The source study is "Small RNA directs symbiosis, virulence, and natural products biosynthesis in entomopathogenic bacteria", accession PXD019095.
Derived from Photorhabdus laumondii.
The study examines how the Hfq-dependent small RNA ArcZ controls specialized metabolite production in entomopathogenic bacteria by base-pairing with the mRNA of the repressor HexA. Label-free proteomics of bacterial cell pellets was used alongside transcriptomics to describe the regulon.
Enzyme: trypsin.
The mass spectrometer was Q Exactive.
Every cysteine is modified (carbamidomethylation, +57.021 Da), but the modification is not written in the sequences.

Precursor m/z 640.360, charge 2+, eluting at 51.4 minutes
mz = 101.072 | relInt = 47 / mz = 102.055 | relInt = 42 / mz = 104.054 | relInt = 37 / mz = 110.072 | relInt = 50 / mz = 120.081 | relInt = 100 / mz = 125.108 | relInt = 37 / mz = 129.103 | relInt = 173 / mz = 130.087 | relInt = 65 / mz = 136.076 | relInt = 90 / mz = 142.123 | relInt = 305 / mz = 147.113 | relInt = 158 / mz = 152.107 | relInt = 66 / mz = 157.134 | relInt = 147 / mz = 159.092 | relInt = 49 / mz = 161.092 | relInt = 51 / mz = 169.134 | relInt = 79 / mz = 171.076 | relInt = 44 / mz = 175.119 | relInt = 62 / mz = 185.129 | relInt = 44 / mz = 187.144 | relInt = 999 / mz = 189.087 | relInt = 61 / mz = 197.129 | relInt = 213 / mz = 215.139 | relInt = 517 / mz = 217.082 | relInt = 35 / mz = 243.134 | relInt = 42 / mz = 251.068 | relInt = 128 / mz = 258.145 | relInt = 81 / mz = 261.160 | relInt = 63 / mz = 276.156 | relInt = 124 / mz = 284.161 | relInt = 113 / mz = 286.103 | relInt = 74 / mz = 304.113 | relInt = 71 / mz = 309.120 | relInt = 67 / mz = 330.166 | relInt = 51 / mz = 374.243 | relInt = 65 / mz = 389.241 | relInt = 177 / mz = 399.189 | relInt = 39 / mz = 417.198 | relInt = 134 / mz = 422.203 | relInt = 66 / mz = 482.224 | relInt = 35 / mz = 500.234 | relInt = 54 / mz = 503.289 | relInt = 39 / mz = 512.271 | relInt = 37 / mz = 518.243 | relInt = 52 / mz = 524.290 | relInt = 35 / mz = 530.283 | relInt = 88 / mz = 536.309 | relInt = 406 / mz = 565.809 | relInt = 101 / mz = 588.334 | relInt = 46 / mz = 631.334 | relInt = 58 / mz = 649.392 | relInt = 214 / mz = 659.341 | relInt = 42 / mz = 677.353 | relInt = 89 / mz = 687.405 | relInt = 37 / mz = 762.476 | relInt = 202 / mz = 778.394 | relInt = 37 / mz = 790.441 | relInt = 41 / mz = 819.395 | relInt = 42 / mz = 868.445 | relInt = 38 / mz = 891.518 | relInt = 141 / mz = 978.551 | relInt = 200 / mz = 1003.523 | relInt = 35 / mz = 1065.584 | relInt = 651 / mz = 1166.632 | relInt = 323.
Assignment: ITSSELIFLEK 0.99
Elemental formula: C59H98N12O19
Intensity explained: 73%
Bonds covered: 9 of 10
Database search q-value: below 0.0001
Protein: Photorhabdus luminescens subsp. laumondii TTO1 complete genome segment 11/17 (plu3116, Q7N2G4)
Position in protein: 84-94
Protein's organism: Photorhabdus laumondii
Observed mass: 1278.705 Da
Marked peaks:
* 147.113 = y1
* 276.156 = y2
* 389.241 = y3
* 536.309 = y4
* 649.392 = y5
* 762.476 = y6
* 978.551 = y8
* 1065.584 = y9
* 1166.632 = y10
* 215.139 = b2
* 518.243 = b5
* 631.334 = b6
* 129.103 = y1-H2O
* 130.087 = y1-NH3
* 258.145 = y2-H2O
* 524.290 = y9-H2O(2+)
* 197.129 = b2-H2O
* 284.161 = b3-H2O
* 500.234 = b5-H2O
* 187.144 = a2
* 161.092 = int(TS-CO)
* 171.076 = int(TS-H2O)
* 189.087 = int(TS)
* 217.082 = int(SE)
* 243.134 = int(EL)
* 261.160 = int(IF)
* 286.103 = int(SSE-H2O)
* 304.113 = int(SSE)
* 330.166 = int(SEL)
* 374.243 = int(LIF)
* 417.198 = int(SSEL)
* 503.289 = int(ELIF)
* 102.055 = Imm-E
* 120.081 = Imm-F